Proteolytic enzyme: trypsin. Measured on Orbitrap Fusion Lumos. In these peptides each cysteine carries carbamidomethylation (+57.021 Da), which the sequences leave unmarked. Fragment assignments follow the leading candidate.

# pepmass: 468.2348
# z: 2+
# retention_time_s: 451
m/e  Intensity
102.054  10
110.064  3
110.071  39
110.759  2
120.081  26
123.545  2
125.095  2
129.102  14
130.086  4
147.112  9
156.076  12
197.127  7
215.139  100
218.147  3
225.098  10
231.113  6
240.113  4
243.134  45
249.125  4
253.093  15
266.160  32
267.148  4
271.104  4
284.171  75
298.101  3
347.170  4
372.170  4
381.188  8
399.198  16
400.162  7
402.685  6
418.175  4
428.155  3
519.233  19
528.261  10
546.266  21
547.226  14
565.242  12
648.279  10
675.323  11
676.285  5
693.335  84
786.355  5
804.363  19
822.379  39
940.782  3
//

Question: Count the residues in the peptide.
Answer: 7 residues in total.

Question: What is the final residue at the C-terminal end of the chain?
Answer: The residue is lysine (K).

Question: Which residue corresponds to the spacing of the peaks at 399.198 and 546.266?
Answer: Observed 147.068, residue mass 147.068, matched to phenylalanine (F).

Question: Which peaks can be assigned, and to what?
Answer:
y(1): 147.112
y(2): 284.171
y(3): 399.198
y(4): 546.266
y(5): 693.335
y(5)++: 347.170
y(6): 822.379
b(2): 243.134
y(1)-H2O: 129.102
y(1)-NH3: 130.086
y(2)-H2O: 266.160
y(2)-NH3: 267.148
y(3)-H2O: 381.188
y(4)-H2O: 528.261
y(5)-H2O: 675.323
y(6)-H2O: 804.363
y(6)-H2O++: 402.685
a(2): 215.139
int. DH-CO: 225.098
int. DH: 253.093
int. FDH: 400.162
int. FFDH: 547.226
E immonium: 102.054
H immonium: 110.071
F immonium: 120.081

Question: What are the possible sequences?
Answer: LEFFDHK [99%]

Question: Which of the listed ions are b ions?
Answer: b2.